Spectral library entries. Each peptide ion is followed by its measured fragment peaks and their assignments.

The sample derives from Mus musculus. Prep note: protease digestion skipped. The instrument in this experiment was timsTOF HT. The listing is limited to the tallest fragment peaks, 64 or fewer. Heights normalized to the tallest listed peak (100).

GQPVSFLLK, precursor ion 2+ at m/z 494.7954
- Masse 267.107 Int. 4
- Masse 268.669 Int. 4
- Masse 281.673 Int. 4
- Masse 288.208 Int. 3
- Masse 292.132 Int. 3
- Masse 320.502 Int. 4
- Masse 340.161 Int. 2
- Masse 346.133 Int. 4
- Masse 348.190 Int. 2 int(SFL)
- Masse 348.197 Int. 3
- Masse 357.602 Int. 4
- Masse 370.716 Int. 5
- Masse 372.229 Int. 3
- Masse 373.184 Int. 5
- Masse 373.277 Int. 2 y3
- Masse 385.228 Int. 3
- Masse 387.168 Int. 3
- Masse 393.214 Int. 3
- Masse 402.259 Int. 16 y7^2
- Masse 403.242 Int. 3
- Masse 425.650 Int. 2
- Masse 434.244 Int. 3
- Masse 438.272 Int. 4
- Masse 457.773 Int. 3 y8-NH3^2
- Masse 486.790 Int. 3
- Masse 487.251 Int. 3
- Masse 516.323 Int. 9
- Masse 520.352 Int. 4 y4
- Masse 521.451 Int. 3
- Masse 524.030 Int. 3
- Masse 525.238 Int. 2
- Masse 526.301 Int. 3
- Masse 537.277 Int. 3
- Masse 544.312 Int. 10 int(PVSFL)
- Masse 544.325 Int. 14
- Masse 551.372 Int. 2
- Masse 558.602 Int. 4
- Masse 568.210 Int. 2
- Masse 569.369 Int. 4
- Masse 570.760 Int. 3
- Masse 584.379 Int. 3
- Masse 589.780 Int. 3
- Masse 607.369 Int. 8
- Masse 607.387 Int. 32 y5
- Masse 618.363 Int. 3
- Masse 620.704 Int. 4
- Masse 621.286 Int. 3
- Masse 624.021 Int. 4
- Masse 627.047 Int. 5
- Masse 629.409 Int. 2
- Masse 639.359 Int. 3
- Masse 642.339 Int. 3
- Masse 653.264 Int. 3
- Masse 658.377 Int. 2
- Masse 661.096 Int. 3
- Masse 695.388 Int. 3
- Masse 697.449 Int. 2
- Masse 699.423 Int. 2
- Masse 706.446 Int. 15 y6
- Masse 708.311 Int. 2
- Masse 740.716 Int. 3
- Masse 764.227 Int. 2
- Masse 803.473 Int. 6
- Masse 803.504 Int. 100 y7
Chance of being right: 99%